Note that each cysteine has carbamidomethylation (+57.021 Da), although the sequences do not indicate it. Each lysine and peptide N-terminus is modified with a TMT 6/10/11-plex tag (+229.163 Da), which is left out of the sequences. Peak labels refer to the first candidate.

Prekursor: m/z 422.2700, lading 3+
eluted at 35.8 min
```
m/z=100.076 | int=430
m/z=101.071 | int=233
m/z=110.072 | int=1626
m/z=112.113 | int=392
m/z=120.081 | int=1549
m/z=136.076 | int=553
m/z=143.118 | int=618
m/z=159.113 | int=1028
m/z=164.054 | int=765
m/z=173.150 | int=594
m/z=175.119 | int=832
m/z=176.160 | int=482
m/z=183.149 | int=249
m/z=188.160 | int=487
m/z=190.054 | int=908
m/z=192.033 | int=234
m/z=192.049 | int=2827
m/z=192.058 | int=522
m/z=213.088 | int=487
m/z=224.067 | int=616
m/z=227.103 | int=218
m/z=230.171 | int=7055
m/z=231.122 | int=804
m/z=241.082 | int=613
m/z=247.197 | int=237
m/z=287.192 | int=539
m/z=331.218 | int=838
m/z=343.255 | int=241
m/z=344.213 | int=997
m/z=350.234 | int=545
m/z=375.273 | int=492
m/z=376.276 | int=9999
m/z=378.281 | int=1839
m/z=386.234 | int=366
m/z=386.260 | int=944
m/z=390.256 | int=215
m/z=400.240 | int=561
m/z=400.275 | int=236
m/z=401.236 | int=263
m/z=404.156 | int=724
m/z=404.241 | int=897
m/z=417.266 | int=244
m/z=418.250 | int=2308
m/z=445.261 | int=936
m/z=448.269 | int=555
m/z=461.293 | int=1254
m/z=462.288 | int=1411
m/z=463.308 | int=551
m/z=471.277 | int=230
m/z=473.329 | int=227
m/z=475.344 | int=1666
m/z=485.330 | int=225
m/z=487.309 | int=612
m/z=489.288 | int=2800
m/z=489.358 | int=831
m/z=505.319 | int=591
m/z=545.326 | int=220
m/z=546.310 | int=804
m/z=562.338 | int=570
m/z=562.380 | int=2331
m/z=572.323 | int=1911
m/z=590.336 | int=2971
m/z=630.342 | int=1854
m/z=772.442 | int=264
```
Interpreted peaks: 376.276 (y1); 475.344 (y2); 562.380 (y3); 331.218 (b1); 418.250 (b2); 489.288 (b3); 590.336 (b4); 400.240 (b2-H2O); 471.277 (b3-H2O); 572.323 (b4-H2O); 772.442 (b6-H2O); 390.256 (a2); 461.293 (a3); 562.338 (a4); 230.171 (cleaved tag)
Sequence: TSATLSVK
Probability correct: 0.99
Elemental formula: C50[13C]8H103N11[15N]2O17; Calculated mass: 1263.7804 Da; Backbone bonds with an ion: 7 of 7; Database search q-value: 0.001; Protein match: Obscurin (Obscn, A2AAJ9); Protein's organism: Mus musculus; Neutral mass: 1263.788 Da; Order not shown by the fragments: none

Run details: This one is from Mus musculus. Sample details: material: skeletal muscle. Protease for the digest: trypsin. Recorded on Q Exactive HF.